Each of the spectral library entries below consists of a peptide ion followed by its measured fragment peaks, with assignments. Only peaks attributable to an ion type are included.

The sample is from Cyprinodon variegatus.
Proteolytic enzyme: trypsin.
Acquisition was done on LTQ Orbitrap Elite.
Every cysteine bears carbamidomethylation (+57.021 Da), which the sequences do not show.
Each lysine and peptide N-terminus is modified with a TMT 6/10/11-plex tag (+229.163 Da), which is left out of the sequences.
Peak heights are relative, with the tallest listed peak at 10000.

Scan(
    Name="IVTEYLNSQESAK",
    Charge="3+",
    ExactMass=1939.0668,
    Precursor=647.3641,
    peak_list={102.055: (888, "Imm-E"), 136.076: (4381, "Imm-Y"), 230.170: (10000, "tag ion"), 315.261: (903, "a1"), 343.254: (1296, "b1"), 376.276: (6670, "y1"), 442.323: (1177, "b2"), 447.313: (1579, "y2"), 534.345: (2859, "y3"), 543.371: (813, "b3"), 644.414: (882, "a4"), 645.375: (785, "y4-H2O"), 663.385: (2078, "y4"), 672.413: (6853, "b4"), 807.477: (950, "a5"), 835.475: (3873, "b5"), 948.552: (1142, "b6")}
)
Estimated probability: 0.99

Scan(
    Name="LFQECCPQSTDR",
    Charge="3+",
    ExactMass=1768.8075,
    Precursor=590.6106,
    peak_list={101.070: (1024, "Imm-Q"), 102.055: (1623, "Imm-E"), 120.081: (1286, "Imm-F"), 133.043: (5422, "Imm-C(cam)"), 175.119: (4860, "y1"), 230.170: (9145, "tag ion"), 273.120: (947, "y2-NH3"), 315.259: (2079, "a1"), 343.254: (7574, "b1"), 343.659: (635, "y6-NH3++"), 462.327: (724, "a2"), 478.226: (2678, "y4"), 490.323: (6851, "b2"), 606.283: (1975, "y5"), 618.381: (5150, "b3"), 686.312: (1235, "y6-NH3"), 703.338: (10000, "y6"), 719.427: (2222, "a4"), 730.396: (559, "b4-NH3"), 747.423: (4006, "b4")}
)
Estimated probability: 0.99